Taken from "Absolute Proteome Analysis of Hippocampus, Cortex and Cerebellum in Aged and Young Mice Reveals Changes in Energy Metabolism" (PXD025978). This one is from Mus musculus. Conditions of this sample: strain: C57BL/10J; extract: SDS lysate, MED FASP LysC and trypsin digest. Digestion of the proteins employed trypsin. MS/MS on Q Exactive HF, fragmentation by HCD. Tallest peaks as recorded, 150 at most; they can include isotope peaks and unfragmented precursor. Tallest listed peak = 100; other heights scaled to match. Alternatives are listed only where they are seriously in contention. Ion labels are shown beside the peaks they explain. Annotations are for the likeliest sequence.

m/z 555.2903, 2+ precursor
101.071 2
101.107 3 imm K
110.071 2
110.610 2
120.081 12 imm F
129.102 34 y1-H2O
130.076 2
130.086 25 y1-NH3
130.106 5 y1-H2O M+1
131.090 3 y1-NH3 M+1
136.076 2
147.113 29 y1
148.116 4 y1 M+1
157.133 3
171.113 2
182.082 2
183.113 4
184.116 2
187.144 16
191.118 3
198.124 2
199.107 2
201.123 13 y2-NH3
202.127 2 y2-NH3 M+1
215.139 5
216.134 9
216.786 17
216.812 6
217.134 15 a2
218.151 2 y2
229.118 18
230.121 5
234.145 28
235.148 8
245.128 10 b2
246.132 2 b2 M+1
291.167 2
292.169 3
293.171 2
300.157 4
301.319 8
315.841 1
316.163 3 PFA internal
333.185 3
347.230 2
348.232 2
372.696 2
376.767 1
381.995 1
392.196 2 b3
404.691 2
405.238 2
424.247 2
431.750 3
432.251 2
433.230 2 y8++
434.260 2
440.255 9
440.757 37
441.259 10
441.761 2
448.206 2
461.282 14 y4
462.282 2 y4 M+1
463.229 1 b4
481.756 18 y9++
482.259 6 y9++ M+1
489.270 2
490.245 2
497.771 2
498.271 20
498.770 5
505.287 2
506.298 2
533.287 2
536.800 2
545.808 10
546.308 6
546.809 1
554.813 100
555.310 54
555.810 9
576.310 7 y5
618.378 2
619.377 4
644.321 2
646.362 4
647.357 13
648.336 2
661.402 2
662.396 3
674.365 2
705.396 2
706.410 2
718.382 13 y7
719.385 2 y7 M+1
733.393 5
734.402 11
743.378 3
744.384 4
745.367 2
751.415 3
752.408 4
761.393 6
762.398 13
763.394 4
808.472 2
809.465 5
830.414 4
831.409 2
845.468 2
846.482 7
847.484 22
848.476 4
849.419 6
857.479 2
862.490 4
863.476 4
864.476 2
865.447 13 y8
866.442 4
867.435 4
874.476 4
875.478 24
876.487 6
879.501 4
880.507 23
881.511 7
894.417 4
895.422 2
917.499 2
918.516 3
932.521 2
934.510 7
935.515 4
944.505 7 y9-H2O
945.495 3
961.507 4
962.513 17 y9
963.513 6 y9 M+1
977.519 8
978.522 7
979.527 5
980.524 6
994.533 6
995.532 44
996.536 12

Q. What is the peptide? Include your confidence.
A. {"FPFAAN[+0.9840]SRAK": "99%"}